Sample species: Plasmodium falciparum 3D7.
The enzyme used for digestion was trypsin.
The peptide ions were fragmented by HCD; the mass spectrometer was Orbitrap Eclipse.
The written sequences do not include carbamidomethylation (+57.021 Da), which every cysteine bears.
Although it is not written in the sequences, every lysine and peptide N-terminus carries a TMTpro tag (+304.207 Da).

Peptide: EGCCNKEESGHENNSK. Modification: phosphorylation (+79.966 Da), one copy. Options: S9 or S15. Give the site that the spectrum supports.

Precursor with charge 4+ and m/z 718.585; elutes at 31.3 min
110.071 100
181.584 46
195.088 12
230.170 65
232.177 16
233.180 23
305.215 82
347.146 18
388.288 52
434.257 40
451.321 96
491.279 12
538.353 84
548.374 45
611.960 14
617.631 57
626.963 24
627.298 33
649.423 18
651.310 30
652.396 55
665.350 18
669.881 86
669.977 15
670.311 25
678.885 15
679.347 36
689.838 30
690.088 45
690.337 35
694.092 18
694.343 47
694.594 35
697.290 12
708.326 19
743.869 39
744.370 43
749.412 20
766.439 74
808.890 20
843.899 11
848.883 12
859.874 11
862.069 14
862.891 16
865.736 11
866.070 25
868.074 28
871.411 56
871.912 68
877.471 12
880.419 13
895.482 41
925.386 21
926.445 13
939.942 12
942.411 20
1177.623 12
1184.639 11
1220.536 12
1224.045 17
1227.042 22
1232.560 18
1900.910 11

The modification lies on S9, hence EGCCNKEES(ph)GHENNSK. When tested against y2 at 538.353, y3 at 652.396 and y4 at 766.439, the placement at S9 holds and the placement at S15 does not.

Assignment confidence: 99%
Peaks accounted for:
  451.321 y1
  538.353 y2
  652.396 y3
  766.439 y4
  895.482 y5
  434.257 b1
  491.279 b2
  651.310 b3
  925.386 b5
  679.347 b6++
  743.869 b7++
  749.412 y4-NH3
  877.471 y5-H2O
  871.411 b10-H3PO4++
  939.942 b11-H3PO4++
  694.092 p-H3PO4++++
  110.071 immonium H
  305.215 whole tag
  694.343 p-H3PO4++++ 13C
  694.594 p-H3PO4++++ 13C2
  744.370 b7++ 13C
  871.912 b10-H3PO4++ 13C